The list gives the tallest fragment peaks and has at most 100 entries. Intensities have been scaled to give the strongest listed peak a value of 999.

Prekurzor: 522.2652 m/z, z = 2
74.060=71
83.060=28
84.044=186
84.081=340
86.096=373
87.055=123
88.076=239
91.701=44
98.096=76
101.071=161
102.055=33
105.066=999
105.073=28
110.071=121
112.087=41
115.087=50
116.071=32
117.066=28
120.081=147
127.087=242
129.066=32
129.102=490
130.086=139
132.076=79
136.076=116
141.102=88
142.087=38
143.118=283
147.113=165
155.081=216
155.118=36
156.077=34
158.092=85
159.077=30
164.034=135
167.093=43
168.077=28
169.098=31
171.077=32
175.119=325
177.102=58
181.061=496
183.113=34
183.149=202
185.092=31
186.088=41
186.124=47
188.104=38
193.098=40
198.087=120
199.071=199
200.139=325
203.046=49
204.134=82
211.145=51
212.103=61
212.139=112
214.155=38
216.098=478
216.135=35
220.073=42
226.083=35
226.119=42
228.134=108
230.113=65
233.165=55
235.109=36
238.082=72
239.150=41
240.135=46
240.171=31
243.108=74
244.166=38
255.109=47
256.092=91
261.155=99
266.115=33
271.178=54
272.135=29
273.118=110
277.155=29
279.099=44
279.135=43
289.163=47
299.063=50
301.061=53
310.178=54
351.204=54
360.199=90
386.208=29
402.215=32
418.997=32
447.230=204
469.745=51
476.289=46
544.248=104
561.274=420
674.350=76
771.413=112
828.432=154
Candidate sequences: {"SQGPINSANR": "very high"}
Modifications: none
Chemical formula: C41H70N16O16
Calculated monoisotopic mass: 1042.5156 Da
Mass error: +0.3 ppm
Explained intensity: 32%
Annotation: 216.098 = b2+, 561.274 = y5+, 86.096 = imm. L/I, 175.119 = y1+, 447.230 = y4+, 199.071 = b2-NH3+, 84.044 = imm. Q-NH3, 101.071 = imm. Q, 828.432 = y8+, 87.055 = imm. N, 198.087 = b2-H2O+, 771.413 = y7+, 273.118 = b3+, 544.248 = y5-NH3+, 256.092 = b3-NH3+, 360.199 = y3+, 158.092 = y1-NH3+, 469.745 = y9-H2O++, 289.163 = y2+, 255.109 = b3-H2O+, 112.087 = imm. R-NH3, 188.104 = a2+, 386.208 = y7++, 272.135 = y2-NH3+

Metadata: Runs compare knockout and wild-type samples across two acquisition batches. The later batch pairs liver and lung samples from individual knockout and wild-type animals; the earlier batch splits samples into H and L groups. Proteolysis was carried out with trypsin. Fragmentation: HCD.